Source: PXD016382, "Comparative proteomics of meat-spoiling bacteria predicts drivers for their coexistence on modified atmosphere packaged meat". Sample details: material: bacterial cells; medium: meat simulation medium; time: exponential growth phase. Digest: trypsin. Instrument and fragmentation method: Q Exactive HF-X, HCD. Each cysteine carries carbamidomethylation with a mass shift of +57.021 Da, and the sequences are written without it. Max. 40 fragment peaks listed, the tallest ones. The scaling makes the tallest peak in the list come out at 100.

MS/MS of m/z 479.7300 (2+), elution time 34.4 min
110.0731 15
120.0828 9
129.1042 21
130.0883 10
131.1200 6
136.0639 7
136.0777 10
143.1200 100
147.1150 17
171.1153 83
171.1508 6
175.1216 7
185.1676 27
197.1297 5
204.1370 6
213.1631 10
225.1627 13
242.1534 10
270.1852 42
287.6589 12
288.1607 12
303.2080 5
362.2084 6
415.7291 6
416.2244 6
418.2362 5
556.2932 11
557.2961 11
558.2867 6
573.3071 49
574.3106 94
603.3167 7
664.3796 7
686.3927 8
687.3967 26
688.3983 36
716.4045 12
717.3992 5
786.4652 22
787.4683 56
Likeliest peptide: M(+15.99)M(+15.99)FVDGVK
Certainty: 90%
Not ruled out: none in contention
PTMs: oxidation on M1 and oxidation on M2 | Molecular formula: C41H67N9O13S2 | Precursor mass error: +16.1 ppm | Intensity explained: 7% | From protein: GTPase Obg (obgE, A0A2X0QI09) | Location: 1-8 | Measured neutral mass: 957.445 Da
Matched peaks: 120.0828 [Imm-F], 130.0883 [y1-17], 147.1150 [y1], 303.2080 [y3], 418.2362 [y4], 664.3796 [y6]